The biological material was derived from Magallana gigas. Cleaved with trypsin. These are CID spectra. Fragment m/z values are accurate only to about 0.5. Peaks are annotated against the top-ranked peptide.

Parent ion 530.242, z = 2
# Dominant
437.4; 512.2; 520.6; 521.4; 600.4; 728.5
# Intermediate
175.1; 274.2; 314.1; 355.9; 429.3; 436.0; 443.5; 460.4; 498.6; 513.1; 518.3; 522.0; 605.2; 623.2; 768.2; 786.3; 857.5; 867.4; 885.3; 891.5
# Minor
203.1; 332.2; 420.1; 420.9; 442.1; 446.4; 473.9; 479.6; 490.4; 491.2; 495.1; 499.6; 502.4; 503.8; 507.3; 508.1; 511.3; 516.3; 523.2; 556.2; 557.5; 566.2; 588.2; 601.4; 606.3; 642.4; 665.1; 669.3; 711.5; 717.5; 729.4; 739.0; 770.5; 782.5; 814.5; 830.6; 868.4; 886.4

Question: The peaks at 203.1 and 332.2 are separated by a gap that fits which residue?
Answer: Gap 129.1: glutamate (E), residue mass 129.0.

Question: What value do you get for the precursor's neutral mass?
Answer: Mass (neutral) 1058.469 Da, computed as (m/z − 1.00728) × 2.

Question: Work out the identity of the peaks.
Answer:
mz,ion
274.2,y2 +VR
437.4,y3 +Y
600.4,y4 +Y
728.5,y5 +Q
857.5,y6 +E
429.3,y6++
203.1,b2 +DS
332.2,b3 +E
460.4,b4 +Q
623.2,b5 +Y
786.3,b6 +Y
885.3,b7 +V
711.5,y5-NH3
314.1,b3-H2O
442.1,b4-H2O
605.2,b5-H2O
768.2,b6-H2O
867.4,b7-H2O
175.1,y1 or a2
521.4,prec-H2O++
601.4,y4 M+1
729.4,y5 M+1
886.4,b7 M+1

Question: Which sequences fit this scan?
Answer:
1. DSEQYYVR: 99%

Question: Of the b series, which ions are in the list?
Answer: b2, b3, b4, b5, b6 and b7.

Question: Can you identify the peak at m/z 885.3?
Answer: The signal at m/z 885.3 is annotated b7: the first 7 residues (DSEQYYV), charge 1+.

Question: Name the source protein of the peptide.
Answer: Uncharacterized protein (CGI_10000167, K1QNK8), residues 93 to 100.

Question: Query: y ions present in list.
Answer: y2, y3, y4, y5 and y6.